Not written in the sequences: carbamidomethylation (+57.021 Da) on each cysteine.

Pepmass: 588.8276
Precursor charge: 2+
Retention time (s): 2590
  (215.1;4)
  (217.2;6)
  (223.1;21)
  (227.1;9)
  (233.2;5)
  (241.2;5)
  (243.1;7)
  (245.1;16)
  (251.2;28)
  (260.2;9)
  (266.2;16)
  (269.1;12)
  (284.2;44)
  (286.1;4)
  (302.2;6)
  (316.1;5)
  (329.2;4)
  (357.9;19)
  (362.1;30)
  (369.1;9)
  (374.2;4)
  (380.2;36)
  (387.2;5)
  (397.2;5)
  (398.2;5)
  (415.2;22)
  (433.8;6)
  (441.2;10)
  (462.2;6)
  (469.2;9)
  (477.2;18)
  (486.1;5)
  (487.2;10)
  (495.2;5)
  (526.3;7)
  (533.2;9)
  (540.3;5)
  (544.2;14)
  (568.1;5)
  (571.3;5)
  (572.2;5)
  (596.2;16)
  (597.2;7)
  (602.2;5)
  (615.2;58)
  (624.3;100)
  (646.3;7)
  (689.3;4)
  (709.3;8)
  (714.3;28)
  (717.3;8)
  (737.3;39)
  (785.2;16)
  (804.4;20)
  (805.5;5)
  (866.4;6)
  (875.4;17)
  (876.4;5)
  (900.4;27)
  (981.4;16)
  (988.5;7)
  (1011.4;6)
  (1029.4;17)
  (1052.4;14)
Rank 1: STLASAIASDLK
Assignment confidence: 90%
Competing matches: none
Mods: none
Theoretical neutral mass: 1175.6398 Da
Bonds covered: 8 of 11
Source protein: RsbT co-antagonist protein RsbRC (rsbRC, O31856)
Location: 267-278
Species: Bacillus subtilis
Neutral mass: 1175.641 Da
Identified fragments: {"243.1": "y2-NH3", "260.2": "y2", "284.2": "b3-H2O", "302.2": "b3", "462.2": "y4", "533.2": "y5", "646.3": "y6", "717.3": "y7", "804.4": "y8", "805.5": "y8 iso1", "875.4": "y9", "876.4": "y9 iso1", "988.5": "y10"}

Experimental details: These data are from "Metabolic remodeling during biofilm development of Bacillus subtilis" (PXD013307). Sample organism: Bacillus subtilis subsp. subtilis NCIB 3610 = ATCC 6051 = DSM 10. Sample conditions: strain: NCIB 3610; material: pellicle biofilm cells; time: 28 h. Digestion was done with trypsin. Note that fragmentation was by HCD. Fragment m/z values are accurate only to about 0.5.